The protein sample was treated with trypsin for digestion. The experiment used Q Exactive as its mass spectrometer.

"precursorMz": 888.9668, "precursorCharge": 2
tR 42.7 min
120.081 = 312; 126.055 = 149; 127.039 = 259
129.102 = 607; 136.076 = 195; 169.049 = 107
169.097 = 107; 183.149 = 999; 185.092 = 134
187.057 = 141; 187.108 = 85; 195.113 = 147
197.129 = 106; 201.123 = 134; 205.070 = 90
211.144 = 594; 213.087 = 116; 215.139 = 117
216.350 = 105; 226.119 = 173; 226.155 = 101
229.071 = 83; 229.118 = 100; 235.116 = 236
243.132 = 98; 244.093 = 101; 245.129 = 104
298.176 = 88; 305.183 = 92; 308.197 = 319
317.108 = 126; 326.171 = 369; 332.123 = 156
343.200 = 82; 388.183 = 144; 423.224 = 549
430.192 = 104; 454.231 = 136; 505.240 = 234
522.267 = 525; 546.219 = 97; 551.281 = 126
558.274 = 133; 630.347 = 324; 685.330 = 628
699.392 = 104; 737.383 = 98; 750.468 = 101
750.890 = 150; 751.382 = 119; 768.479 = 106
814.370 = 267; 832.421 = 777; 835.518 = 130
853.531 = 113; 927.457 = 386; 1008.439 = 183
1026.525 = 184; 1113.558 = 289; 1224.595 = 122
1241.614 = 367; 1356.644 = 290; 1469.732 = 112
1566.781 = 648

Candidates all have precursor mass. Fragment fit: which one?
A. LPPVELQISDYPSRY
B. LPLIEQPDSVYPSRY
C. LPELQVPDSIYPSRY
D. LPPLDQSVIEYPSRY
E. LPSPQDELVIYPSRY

The answer is D.

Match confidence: 90%
Ion assignments:
y4: 522.267
y5: 685.330
y6: 814.370
y7: 927.457
y8: 1026.525
y9: 1113.558
y10: 1241.614
y11: 1356.644
y12: 1469.732
y13: 1566.781
y14^2: 832.421
b2: 211.144
b3: 308.197
y4-NH3: 505.240
y10-NH3: 1224.595
a2: 183.149
internal-SV-H2O: 169.097
internal-PS: 185.092
internal-SV: 187.108
internal-PP: 195.113
internal-LD-CO: 201.123
internal-IE-CO: 215.139
internal-LD: 229.118
internal-IE: 243.132
internal-DQ: 244.093
internal-PLD: 326.171
internal-PPLD: 423.224
internal-DQSV: 430.192
internal-PLDQ: 454.231
internal-PPLDQ: 551.281
immonium Y: 136.076